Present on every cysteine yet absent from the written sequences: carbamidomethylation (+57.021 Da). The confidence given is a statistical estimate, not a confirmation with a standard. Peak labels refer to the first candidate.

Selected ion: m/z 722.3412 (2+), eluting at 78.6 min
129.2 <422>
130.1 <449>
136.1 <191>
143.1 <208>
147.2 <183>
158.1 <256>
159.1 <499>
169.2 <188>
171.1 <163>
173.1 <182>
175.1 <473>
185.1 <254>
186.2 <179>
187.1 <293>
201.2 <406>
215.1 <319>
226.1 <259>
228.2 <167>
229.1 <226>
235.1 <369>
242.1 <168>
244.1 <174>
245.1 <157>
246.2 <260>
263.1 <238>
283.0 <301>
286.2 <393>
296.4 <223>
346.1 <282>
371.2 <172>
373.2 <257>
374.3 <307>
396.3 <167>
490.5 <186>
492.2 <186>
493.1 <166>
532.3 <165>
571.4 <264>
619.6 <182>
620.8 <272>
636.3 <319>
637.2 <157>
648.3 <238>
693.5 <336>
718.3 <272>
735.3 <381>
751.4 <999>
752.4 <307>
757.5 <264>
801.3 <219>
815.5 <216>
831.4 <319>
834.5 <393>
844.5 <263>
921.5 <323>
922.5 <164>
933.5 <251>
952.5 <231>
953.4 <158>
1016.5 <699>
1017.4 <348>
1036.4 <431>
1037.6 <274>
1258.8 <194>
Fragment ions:
y1+ 175.1
y2+ 246.2
y6+ 648.3
y7+ 735.3
y8+ 834.5
y9+ 933.5
b2+ 263.1
y1-NH3+ 158.1
y2-H2O+ 228.2
y2-NH3+ 229.1
y7-NH3+ 718.3
b3-H2O+ 346.1
a2+ 235.1
Candidate: DFTFVVSSEADAR - secure, 99%
Modified residues: none | Elemental formula: C63H94N16O23 | Monoisotopic mass: 1442.6678 Da | Precursor mass error: +0.1 ppm | Explained intensity: 21% | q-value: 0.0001 | From protein: Fatty acid synthase (MSMEI_4637, I7GCU8) | Protein positions: 2566-2578

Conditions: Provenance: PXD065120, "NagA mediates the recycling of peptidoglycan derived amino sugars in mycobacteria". Organism(s): Mycolicibacterium smegmatis. Sample conditions: material: whole cells; medium: Middlebrook 7H9; time: mid-exponential phase (OD600 0.8); genotype: wild type. Proteins were subjected to digestion with trypsin. MS instrument: Orbitrap Fusion. Fragment masses are of low resolution, good to about 0.5 m/z.